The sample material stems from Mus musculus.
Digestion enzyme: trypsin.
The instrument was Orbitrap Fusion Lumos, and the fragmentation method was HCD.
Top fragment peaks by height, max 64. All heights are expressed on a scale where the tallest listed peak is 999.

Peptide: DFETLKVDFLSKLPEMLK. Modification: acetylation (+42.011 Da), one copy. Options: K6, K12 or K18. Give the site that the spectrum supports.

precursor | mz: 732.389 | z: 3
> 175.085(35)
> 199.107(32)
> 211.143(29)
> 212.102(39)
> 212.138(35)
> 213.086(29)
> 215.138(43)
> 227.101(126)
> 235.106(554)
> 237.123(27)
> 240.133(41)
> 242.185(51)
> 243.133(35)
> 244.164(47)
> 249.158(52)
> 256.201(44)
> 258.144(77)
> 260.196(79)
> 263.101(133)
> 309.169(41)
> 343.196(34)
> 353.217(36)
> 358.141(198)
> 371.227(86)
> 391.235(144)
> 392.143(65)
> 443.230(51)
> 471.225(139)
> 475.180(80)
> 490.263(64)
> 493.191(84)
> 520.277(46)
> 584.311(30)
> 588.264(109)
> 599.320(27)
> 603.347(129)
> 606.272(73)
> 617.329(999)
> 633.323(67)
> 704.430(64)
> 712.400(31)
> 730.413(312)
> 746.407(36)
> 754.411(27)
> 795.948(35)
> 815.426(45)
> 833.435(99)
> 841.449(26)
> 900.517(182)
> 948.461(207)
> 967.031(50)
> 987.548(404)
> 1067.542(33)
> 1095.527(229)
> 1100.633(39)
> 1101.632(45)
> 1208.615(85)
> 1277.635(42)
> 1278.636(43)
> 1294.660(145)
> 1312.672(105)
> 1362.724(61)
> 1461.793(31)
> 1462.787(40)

K12 bears the modification, and the peptide is DFETLKVDFLSK[Acetyl]LPEMLK. b8 at 948.461, y8 at 987.548 and b9 at 1095.527 can be explained by K12 but not by K6. y3 at 391.235, y5 at 617.329 and y6 at 730.413 will fit K12 but will not fit K18.

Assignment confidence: probable, 90%
Marked peaks: 199.107 internal PE-CO, 211.143 internal LP, 215.138 internal TL, 227.101 internal PE, 235.106 a2, 240.133 internal SK[Acetyl]-H2O, 242.185 y2-H2O, 258.144 internal SK[Acetyl], 260.196 y2, 263.101 b2, 309.169 y5(2+), 343.196 internal KVD, 353.217 internal LSK[Acetyl]-H2O, 358.141 internal PEM, 371.227 internal LSK[Acetyl], 391.235 y3, 392.143 b3, 471.225 internal LPEM, 475.180 b4-H2O, 490.263 internal KVDF, 493.191 b4, 520.277 y4, 588.264 b5-H2O, 599.320 y5-H2O, 606.272 b5, 617.329 y5, 712.400 y6-H2O, 730.413 y6, 815.426 b7-H2O, 833.435 b7, 900.517 y7, 948.461 b8, 967.031 y16(2+), 987.548 y8, 1095.527 b9, 1100.633 y9, 1101.632 y9 M+1, 1208.615 b10, 1277.635 b11-H2O, 1278.636 b11-H2O M+1, 1362.724 y11, 1461.793 y12, 1462.787 y12 M+1